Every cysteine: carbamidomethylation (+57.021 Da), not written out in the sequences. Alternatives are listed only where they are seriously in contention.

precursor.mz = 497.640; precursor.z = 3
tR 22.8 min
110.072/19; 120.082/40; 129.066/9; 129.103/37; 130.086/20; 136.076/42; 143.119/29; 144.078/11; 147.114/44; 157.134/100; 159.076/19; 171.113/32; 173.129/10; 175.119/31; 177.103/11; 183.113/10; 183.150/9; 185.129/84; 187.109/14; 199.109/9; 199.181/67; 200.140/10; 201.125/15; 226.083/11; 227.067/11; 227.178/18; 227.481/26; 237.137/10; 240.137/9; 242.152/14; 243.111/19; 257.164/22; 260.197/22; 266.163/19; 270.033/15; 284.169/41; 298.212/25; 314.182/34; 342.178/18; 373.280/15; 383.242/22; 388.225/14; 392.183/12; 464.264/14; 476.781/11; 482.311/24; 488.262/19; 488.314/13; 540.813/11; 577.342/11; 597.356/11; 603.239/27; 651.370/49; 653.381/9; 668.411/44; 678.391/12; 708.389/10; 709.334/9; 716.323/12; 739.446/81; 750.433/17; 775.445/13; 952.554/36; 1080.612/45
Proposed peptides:
- ALIIGAGGVASVVVHK, probability 99%
Calculated monoisotopic mass: 1489.8980 Da
Backbone bonds with an ion: 10 of 15
Fragment ions: 147.114 is y1+, 284.169 is y2+, 383.242 is y3+, 482.311 is y4+, 668.411 is y6+, 739.446 is y7+, 952.554 is y10+, 476.781 is y10++, 1080.612 is y12+, 540.813 is y12++, 597.356 is y13++, 185.129 is b2+, 298.212 is b3+, 129.103 is y1-H2O+, 130.086 is y1-NH3+, 266.163 is y2-H2O+, 157.134 is a2+, 129.066 is internal GA, 143.119 is internal IG-CO, 159.076 is internal AS, 171.113 is internal IG, 187.109 is internal SV, 199.181 is internal LI-CO, 227.178 is internal LI, 237.137 is internal VH, 242.152 is internal IGA, 243.111 is internal GAGG, 110.072 is imm. H

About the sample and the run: Digestion was done with trypsin. Acquisition: HCD on Q Exactive HF.